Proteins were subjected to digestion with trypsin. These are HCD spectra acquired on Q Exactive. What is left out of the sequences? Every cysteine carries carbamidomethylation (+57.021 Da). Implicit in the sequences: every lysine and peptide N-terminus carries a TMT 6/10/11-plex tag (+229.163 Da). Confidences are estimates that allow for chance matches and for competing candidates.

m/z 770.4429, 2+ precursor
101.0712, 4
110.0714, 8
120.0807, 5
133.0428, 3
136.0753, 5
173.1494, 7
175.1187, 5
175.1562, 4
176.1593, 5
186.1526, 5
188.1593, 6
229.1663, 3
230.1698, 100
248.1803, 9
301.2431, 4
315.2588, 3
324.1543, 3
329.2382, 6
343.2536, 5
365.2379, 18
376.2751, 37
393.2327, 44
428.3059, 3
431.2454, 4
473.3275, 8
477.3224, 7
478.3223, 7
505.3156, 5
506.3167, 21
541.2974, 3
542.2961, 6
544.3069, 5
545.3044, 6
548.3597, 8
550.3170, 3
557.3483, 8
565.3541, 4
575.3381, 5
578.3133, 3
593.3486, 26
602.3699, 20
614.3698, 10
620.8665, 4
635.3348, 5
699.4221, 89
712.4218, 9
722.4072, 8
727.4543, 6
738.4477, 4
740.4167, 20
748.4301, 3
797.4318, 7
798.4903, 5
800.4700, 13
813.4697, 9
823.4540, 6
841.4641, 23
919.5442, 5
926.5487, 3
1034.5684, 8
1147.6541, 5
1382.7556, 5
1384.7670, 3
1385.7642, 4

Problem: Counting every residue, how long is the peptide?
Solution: The peptide has 9 residues.

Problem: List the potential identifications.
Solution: YLSFTPPEK - 99%

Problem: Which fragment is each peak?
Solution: 230.1698 = whole tag | 699.4221 = y4 | 393.2327 = b1 | 376.2751 = y1 | 593.3486 = b3 | 841.4641 = b5 | 506.3167 = b2 | 740.4167 = b4 | 602.3699 = y3 | 365.2379 = a1 | 800.4700 = y5 | 813.4697 = a5 | 712.4218 = a4 | 722.4072 = b4-H2O | 1034.5684 = y7 | 478.3223 = a2 | 823.4540 = b5-H2O | 575.3381 = b3-H2O | 120.0807 = imm. F | 1147.6541 = y8 | 505.3156 = y2 | 136.0753 = imm. Y | 565.3541 = a3 | 324.1543 = PPE internal

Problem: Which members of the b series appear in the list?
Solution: b1, b2, b3, b4 and b5.

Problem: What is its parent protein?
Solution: Serine/threonine-protein kinase PAK 2 (Pak2, Q8CIN4), residues 139 to 147.

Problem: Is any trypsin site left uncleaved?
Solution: Missed cleavages: none.

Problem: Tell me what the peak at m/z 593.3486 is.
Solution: Assignment for m/z 593.3486: b3, i.e. the first 3 residues (YLS), charge 1+.